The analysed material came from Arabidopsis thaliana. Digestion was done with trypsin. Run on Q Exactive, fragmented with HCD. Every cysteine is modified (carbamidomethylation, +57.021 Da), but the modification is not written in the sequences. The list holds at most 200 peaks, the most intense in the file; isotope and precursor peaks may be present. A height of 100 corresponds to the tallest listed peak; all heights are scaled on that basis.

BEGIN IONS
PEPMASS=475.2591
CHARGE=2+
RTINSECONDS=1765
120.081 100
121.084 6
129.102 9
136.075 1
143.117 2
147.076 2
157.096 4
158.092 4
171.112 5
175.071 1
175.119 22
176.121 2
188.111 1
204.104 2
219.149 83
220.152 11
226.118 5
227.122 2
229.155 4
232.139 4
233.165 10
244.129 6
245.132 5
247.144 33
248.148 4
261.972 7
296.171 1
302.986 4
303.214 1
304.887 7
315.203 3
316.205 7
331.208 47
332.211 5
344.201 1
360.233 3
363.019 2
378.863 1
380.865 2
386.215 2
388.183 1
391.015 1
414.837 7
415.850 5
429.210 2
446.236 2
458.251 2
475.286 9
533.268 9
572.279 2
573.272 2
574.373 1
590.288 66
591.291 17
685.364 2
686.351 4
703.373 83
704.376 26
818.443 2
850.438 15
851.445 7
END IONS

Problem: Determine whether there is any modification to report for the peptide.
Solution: No.

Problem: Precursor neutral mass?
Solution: 948.504 Da = 2 × (m/z − 1.00728).

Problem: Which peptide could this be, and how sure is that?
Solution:
- VFLGSDGVR (prob. 99%)

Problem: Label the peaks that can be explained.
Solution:
y1	175.119
y3	331.208
y4	446.236
y5	533.268
y6	590.288
y7	703.373
y8	850.438
b2	247.144
y1-NH3	158.092
y4-NH3	429.210
y6-H2O	572.279
y7-H2O	685.364
y7-NH3	686.351
a2	219.149
int(GV-CO)	129.102
int(LG-CO)	143.117
int(GV)	157.096
int(LG)	171.112
F immonium	120.081
F immonium isotope	121.084
y1 isotope	176.121
a2 isotope	220.152
b2 isotope	248.148
y3 isotope	332.211
y6 isotope	591.291
y7 isotope	704.376
y8 isotope	851.445

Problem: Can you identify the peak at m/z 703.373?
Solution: m/z 703.373 corresponds to y7, i.e. the last 7 residues (LGSDGVR), charge 1+.